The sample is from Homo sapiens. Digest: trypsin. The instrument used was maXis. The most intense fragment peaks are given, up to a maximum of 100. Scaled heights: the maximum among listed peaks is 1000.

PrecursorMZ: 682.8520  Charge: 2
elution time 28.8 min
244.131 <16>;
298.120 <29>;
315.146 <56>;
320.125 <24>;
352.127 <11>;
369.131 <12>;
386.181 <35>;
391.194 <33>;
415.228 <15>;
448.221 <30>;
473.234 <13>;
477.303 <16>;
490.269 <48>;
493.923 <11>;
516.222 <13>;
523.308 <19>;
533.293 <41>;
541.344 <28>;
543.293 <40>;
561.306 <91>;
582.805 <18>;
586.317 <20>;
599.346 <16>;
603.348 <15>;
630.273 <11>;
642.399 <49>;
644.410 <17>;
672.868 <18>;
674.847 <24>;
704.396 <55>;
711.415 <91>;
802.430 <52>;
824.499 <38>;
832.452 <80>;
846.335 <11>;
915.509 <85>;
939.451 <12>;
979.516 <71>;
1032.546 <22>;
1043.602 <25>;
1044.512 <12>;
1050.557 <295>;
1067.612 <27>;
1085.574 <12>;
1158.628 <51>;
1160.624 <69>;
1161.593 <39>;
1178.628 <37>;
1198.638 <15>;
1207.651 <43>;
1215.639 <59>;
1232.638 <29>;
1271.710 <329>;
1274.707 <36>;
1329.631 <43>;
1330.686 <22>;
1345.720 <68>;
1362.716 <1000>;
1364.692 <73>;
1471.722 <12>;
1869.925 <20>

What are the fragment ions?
{"y3 +SER": 391.194, "y4 +V": 490.269, "y5 +L": 603.348, "y6 +T": 704.396, "y7 +Q": 832.452, "y8 +F": 979.516, "y9 +A": 1050.557, "y10 +Q": 1178.628, "b2 +WQ": 315.146, "b3 +A": 386.181, "y4-NH3": 473.234, "y5-NH3": 586.317, "y9-H2O": 1032.546, "y10-H2O": 1160.624, "y10-NH3": 1161.593, "b2-NH3": 298.120, "b4-NH3": 516.222, "b9-NH3": 1044.512, "precursor": 1364.692, "internal AFQT": 448.221}

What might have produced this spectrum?
WQAFQTLVSER
Assignment confidence: confident, 99%

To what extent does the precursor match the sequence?
The calculated value is m/z 682.8515, and the resulting error is +0.7 ppm.

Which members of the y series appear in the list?
y3, y4, y5, y6, y7, y8, y9 and y10.